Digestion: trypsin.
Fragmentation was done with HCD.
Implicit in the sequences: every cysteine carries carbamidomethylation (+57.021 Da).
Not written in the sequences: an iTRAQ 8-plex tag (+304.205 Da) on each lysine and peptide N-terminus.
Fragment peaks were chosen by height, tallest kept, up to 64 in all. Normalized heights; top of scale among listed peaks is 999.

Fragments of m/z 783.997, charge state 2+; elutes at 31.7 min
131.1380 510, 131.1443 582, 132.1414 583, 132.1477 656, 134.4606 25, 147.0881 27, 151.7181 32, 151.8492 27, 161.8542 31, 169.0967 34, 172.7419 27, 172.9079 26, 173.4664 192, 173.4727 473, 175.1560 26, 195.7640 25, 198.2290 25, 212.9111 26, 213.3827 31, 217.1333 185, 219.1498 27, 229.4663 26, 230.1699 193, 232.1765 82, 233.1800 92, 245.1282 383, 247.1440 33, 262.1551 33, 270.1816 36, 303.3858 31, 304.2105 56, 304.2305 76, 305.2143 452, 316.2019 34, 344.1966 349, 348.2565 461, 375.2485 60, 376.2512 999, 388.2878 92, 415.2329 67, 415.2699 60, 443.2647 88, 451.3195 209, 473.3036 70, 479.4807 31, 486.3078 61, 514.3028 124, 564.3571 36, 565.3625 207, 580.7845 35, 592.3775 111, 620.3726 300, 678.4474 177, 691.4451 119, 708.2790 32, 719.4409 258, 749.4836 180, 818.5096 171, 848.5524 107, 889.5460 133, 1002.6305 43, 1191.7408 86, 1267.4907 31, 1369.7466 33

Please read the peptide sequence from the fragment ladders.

The precursor at m/z 783.997 with charge 2+ has a neutral mass of 1565.979 Da.

y ions read from the C-terminal end; the starting point is water plus a proton (19.018):
y1 451.3195: +432.3017 = K(+304.21)
y2 565.3625: +114.0430 = N
y3 678.4474: +113.0849 = L/I
y4 749.4836: +71.0362 = A
y5 848.5524: +99.0688 = V
y? 1191.7408: +343.1884 = a stretch of undetermined residues
Delta (MH+ - last y): 375.25 = A with the terminal +304.21

Reading from the N-terminal end, the b series starts at a proton (1.007):
b1 376.2512: +375.2439 = A with the terminal +304.21
b2 473.3036: +97.0524 = P
b3 620.3726: +147.0690 = F
b4 719.4409: +99.0683 = V
b5 818.5096: +99.0687 = V
b6 889.5460: +71.0364 = A
b7 1002.6305: +113.0845 = L/I
Subtract the last b ion from the whole peptide (MH+, less water): 546.35 = perhaps K(+304.21) + N (order unknown)

matched_peptide = APFVVALNK; calculated_mass = 1565.975 Da. The ladders do not distinguish L from I.

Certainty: very high
Peak labels: 270.18 VVA internal, 305.21 cleaved tag, 344.20 PFV internal, 348.26 a1, 375.25 y4++, 376.25 b1, 443.26 PFVV internal, 451.32 y1, 473.30 b2, 514.30 PFVVA internal, 565.36 y2, 592.38 a3, 620.37 b3, 678.45 y3, 691.45 a4, 719.44 b4, 749.48 y4, 818.51 b5, 848.55 y5, 889.55 b6, 1002.63 b7, 1191.74 y8